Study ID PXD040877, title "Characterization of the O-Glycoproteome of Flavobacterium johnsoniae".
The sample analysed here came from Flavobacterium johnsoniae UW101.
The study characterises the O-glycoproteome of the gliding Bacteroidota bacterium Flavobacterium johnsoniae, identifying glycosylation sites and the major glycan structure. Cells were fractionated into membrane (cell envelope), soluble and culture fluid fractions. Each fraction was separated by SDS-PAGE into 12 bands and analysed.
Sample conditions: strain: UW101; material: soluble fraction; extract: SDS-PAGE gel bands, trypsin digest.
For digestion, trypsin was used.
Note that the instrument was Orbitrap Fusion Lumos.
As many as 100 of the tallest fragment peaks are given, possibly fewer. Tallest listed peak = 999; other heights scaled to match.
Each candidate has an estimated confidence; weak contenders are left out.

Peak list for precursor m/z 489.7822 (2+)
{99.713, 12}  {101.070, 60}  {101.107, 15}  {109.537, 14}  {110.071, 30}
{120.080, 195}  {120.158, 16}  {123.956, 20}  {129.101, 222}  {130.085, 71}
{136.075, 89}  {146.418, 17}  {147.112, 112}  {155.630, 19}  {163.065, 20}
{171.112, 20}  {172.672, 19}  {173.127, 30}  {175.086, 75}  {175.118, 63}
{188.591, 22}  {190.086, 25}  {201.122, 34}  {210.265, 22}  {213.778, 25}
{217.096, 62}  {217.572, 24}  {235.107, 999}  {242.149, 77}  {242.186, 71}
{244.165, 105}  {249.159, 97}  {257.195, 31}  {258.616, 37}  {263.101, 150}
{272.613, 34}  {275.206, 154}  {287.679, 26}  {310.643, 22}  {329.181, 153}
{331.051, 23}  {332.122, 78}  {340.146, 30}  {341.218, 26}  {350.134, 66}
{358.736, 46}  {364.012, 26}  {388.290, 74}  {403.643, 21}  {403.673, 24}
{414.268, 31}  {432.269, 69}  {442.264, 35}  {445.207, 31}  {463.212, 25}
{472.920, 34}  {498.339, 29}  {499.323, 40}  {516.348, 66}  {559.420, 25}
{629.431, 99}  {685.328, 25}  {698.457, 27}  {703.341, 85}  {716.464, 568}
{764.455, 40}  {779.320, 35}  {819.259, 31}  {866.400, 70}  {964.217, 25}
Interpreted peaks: 101.070 is Q immonium, 101.107 is K immonium, 120.080 is F immonium, 129.101 is y1-18, 130.085 is y1-17, 147.112 is y1, 173.127 is internal SL-28, 201.122 is internal SL, 235.107 is a2, 242.149 is internal LQ, 242.186 is internal IK, 257.195 is y2-18, 263.101 is b2, 275.206 is y2, 329.181 is internal SLQ, 332.122 is b3-18, 350.134 is b3, 358.736 is y6^2+, 388.290 is y3, 432.269 is y7^2+, 442.264 is internal SLQI, 445.207 is b4-18, 463.212 is b4, 498.339 is y4-18, 499.323 is y4-17, 516.348 is y4, 629.431 is y5, 698.457 is y6-18, 716.464 is y6
Proposed sequence: DFSLQIKK
Confidence: 99%
Monoisotopic mass: 977.5546 Da
Protein match: ABC transporter related (Fjoh_0115, A5FNR8)
Residues: 388-395
Precursor neutral mass: 977.550 Da
Order not shown by the fragments: none